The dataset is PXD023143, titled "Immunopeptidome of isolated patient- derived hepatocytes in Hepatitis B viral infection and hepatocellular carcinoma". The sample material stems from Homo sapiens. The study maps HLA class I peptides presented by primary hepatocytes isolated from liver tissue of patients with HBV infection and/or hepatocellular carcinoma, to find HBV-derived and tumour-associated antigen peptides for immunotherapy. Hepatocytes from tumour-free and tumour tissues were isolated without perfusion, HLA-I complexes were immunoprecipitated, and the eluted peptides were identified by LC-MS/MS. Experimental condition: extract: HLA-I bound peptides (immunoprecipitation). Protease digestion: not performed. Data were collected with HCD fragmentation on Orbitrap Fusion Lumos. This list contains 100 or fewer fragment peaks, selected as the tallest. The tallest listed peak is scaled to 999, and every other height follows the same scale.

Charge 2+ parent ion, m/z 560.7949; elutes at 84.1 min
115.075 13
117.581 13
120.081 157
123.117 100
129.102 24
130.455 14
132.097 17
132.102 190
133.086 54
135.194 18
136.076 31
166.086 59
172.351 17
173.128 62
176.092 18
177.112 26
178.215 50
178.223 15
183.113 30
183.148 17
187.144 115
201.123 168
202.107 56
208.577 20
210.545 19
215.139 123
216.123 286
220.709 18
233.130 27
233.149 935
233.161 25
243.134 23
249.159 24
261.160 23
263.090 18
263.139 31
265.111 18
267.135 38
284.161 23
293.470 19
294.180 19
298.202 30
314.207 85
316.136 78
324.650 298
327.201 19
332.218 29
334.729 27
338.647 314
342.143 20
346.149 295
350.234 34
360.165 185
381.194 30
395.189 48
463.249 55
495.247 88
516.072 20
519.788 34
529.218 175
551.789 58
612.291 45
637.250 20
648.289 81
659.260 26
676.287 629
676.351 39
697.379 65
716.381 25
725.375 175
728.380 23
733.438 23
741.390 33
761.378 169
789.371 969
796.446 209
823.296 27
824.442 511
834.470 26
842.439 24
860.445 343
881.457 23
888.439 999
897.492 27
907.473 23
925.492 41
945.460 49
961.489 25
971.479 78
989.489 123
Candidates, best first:
1. (-17.03)-QRM(+15.99)NFLVTL (99%)
Elemental formula: C50H81N13O14S; Calculated monoisotopic mass: 1119.5747 Da; Precursor error: +0.5 ppm; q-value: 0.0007; Stretches of unproven order: Q1-N4
Ion assignments:
  132.10 y1
  233.15 y2
  332.22 y3
  529.22 b4
  265.11 b4++
  676.29 b5
  338.65 b5++
  789.37 b6
  395.19 b6++
  888.44 b7
  989.49 b8
  495.25 b8++
  215.14 y2-H2O
  314.21 y3-H2O
  612.29 b5-CH4SO
  659.26 b5-NH3
  725.38 b6-CH4SO
  824.44 b7-CH4SO
  925.49 b8-CH4SO
  971.48 b8-H2O
  648.29 a5
  761.38 a6
  860.45 a7
  961.49 a8
  551.79 precursor-H2O++
  173.13 int. VT-CO
  183.11 int. VT-H2O
  201.12 int. VT
  261.16 int. FL
  120.08 F immonium